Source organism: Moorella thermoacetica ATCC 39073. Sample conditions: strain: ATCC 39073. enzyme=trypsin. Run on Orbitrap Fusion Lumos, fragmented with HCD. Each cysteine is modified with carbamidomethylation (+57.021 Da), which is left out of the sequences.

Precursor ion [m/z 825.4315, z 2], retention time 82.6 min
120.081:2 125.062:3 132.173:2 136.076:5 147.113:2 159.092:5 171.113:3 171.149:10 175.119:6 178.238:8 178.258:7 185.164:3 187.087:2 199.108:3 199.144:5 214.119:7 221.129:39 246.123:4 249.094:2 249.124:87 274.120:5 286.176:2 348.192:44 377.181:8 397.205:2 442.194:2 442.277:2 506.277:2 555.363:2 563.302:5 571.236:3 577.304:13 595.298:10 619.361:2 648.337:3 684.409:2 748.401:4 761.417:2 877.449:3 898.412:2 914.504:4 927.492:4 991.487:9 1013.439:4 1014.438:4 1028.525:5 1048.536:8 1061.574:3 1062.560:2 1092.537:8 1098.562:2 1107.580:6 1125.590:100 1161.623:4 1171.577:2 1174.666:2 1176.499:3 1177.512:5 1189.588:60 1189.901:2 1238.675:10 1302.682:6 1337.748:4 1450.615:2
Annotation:
ion	m/z
y1 +R	175.119
y4 +M(ox)IA	506.277
y5 +L	619.361
y6 +E	748.401
y7 +E	877.449
y8 +N	991.487
y9 +T	1092.537
y10 +P	1189.588
y10 2+	595.298
y11 +I	1302.682
b2 +TF	249.124
b3 +V	348.192
y4-CH4SO	442.277
y5-CH4SO	555.363
y6-CH4SO	684.409
y8-CH4SO	927.492
y10-CH4SO	1125.590
y10-H2O	1171.577
y10-CH4SO 2+	563.302
y11-CH4SO	1238.675
y12-CH4SO	1337.748
a2	221.129
int PT-CO	171.113
int PT	199.108
int PTNE	442.194
int PTNEE	571.236
imm. F	120.081
Top candidate: TFVIPTNEELM(ox)IAR - 99%
Modified residues: oxidation on M11
Formula: C73H120N18O23S
Calculated monoisotopic mass: 1648.8494 Da
Precursor mass error: -0.6 ppm
Bond coverage: 10 of 13
Precursor neutral mass: 1648.848 Da
Residues whose order the peaks leave open: T1-F2, M11-A13